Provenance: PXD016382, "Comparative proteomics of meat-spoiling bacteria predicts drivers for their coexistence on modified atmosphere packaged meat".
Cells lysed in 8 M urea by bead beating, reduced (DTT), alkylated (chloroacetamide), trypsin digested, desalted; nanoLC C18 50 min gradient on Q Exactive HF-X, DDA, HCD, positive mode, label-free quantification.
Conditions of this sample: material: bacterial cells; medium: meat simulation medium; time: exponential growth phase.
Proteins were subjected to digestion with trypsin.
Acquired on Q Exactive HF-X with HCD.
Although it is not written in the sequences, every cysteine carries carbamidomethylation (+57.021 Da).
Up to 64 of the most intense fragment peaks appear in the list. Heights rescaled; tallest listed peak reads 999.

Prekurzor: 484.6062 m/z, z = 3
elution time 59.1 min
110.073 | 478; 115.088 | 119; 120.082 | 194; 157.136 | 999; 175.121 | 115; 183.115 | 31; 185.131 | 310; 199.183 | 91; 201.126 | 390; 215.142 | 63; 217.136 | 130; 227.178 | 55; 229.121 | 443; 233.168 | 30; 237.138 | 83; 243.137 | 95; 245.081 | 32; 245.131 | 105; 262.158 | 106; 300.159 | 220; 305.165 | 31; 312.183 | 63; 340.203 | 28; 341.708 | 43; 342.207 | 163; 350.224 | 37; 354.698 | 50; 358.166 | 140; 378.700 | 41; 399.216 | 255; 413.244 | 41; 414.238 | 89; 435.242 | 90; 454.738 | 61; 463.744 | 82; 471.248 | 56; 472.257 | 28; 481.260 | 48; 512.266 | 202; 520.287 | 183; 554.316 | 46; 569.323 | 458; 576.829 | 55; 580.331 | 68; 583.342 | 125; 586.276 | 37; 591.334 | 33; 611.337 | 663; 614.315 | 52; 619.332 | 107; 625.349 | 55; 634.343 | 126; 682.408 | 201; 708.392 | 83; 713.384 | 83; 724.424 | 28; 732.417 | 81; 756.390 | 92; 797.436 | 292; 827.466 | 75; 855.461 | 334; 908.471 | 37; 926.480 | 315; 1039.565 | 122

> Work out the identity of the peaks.
175.121 = y1 +R; 312.183 = y2 +H; 399.216 = y3 +S; 569.323 = y5 +GL; 682.408 = y6 +L; 341.708 = y6 2+; 797.436 = y7 +D; 926.480 = y8 +E; 463.744 = y8 2+; 1039.565 = y9 +L; 520.287 = y9 2+; 576.829 = y10 2+ +L; 634.343 = y11 2+ +D; 185.131 = b2 +AL; 300.159 = b3 +D; 413.244 = b4 +L; 908.471 = y8-H2O; 454.738 = y8-H2O 2+; 157.136 = a2; 183.115 = internal LS-H2O; 199.183 = internal LL-CO; 201.126 = internal LS; 215.142 = internal LE-CO; 227.178 = internal LL; 229.121 = internal LD; 243.137 = internal LE; 245.081 = internal ED; 342.207 = internal LDL; 358.166 = internal LED; 471.248 = internal DLLE; 110.073 = immonium H

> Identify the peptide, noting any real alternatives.
ALDLLEDLGLSHR, confident

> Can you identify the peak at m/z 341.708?
At m/z 341.708: y6 2+, corresponding to the last 6 residues (LGLSHR), charge 2+.

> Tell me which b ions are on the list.
b2, b3 and b4.

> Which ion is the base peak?
m/z 157.136: a2, the first 2 residues (AL), charge 1+, minus CO.